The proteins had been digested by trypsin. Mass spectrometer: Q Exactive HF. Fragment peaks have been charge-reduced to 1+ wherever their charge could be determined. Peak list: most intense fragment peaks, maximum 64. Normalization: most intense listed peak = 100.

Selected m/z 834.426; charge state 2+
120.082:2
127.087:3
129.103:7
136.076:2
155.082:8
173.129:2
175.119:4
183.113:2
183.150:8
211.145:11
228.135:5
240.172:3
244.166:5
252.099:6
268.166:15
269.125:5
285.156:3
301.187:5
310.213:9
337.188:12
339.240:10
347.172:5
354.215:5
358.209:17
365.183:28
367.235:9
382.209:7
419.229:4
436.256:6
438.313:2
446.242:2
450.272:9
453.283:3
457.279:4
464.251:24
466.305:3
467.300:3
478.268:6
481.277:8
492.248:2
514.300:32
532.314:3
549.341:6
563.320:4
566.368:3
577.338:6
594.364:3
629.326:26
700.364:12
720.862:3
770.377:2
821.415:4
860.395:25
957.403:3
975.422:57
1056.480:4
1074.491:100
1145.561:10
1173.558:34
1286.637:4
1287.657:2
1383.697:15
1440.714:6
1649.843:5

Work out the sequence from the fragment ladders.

Precursor at m/z 834.426 and 2+, hence neutral mass 1666.837 Da.

y ladder (C-terminus first), start = water + proton (19.018):
y2 244.166: +225.148 = a mass that would fit K + P
y3 301.187: +57.021 = G
y4 358.209: +57.022 = G
y5 457.279: +99.070 = V
y6 514.300: +57.021 = G
y7 629.326: +115.026 = a mass that would fit D
y8 700.364: +71.038 = A
y9 860.395: +160.031 = C(+57.02)
y10 975.422: +115.027 = D
y11 1074.491: +99.069 = V
y12 1173.558: +99.067 = V
y13 1286.637: +113.079 = L/I
y14 1383.697: +97.060 = P
y15 1440.714: +57.017 = G
MH+ minus the last y ion: 227.13 = a mass that would fit A + R, or L/I + N, or Q + V

b series, reading in from the N-terminus, initial value a proton (1.007):
b2 228.135: +227.128 = a mass that would fit A + R, or L/I + N, or Q + V
b3 285.156: +57.021 = G
b4 382.209: +97.053 = P
b6 594.364: +212.155 = a mass that would fit L/I + V

The steps fix {227.128}GPLVVDC(cam)A{115.026}GVGG{225.148}, where a mass stands for residues that they leave open. Mass does not tell L from I, so L stands for either.

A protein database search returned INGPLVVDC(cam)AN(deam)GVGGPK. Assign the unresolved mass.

- IN: calculated 227.127, observed 227.128
- N(deam): calculated 115.027, observed 115.026
- PK: calculated 225.148, observed 225.148
Peptide mass: 1666.835 Da (calculated).

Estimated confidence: 99%
Marked peaks: 244.166 y2 | 301.187 y3 | 358.209 y4 | 457.279 y5 | 514.300 y6 | 629.326 y7 | 700.364 y8 | 860.395 y9 | 975.422 y10 | 1074.491 y11 | 1173.558 y12 | 1286.637 y13 | 1383.697 y14 | 1440.714 y15 | 720.862 y15^2+ | 228.135 b2 | 285.156 b3 | 382.209 b4 | 594.364 b6 | 129.103 y1-H2O | 957.403 y10-H2O | 1056.480 y11-H2O | 365.183 b4-NH3 | 478.268 b5-NH3 | 577.338 b6-NH3 | 354.215 a4 | 566.368 a6 | 127.087 internal GP-CO | 155.082 internal GP | 183.150 internal PL-CO | 211.145 internal PL | 268.166 internal GPL | 269.125 internal NGP | 310.213 internal PLV | 367.235 internal GPLV